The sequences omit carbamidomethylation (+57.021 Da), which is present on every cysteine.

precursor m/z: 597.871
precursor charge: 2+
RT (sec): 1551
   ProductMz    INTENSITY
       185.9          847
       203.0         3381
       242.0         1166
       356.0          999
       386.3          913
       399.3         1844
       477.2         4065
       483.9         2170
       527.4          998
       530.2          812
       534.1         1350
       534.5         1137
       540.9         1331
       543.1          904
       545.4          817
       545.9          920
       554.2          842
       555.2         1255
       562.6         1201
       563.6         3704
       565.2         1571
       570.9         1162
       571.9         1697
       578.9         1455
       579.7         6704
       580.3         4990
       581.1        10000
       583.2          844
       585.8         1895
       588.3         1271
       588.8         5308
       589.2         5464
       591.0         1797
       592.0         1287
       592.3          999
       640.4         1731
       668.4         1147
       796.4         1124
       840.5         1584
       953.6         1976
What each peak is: 399.3 [y3 +HSR] | 527.4 [y4 +K] | 640.4 [y5 +I] | 840.5 [y7 +AE] | 953.6 [y8 +L] | 477.2 [y8++] | 668.4 [b6] | 796.4 [b7 +K] | 589.2 [parent-H2O++]
Top candidate: LKLAEIKHSR (high)
PTMs: none; Elemental formula: C53H95N17O14; Share of listed intensity explained: 24%; Cleavages seen: 5 of 9; Precursor neutral mass: 1193.727 Da; Residues the ladder does not order: L1-K2, A4-E5, H8-R10

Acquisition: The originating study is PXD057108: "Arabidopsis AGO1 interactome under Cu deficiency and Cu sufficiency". The sample material stems from Arabidopsis thaliana. Sample conditions: strain: Col-0; material: seedlings; time: 12 days growth; extract: Strep-Tactin affinity purification of TST-AGO1 complexes. The proteins had been digested by trypsin. Spectra from Orbitrap Fusion, fragmentation method CID. Low-resolution MS/MS; allow 0.5 m/z on fragment masses.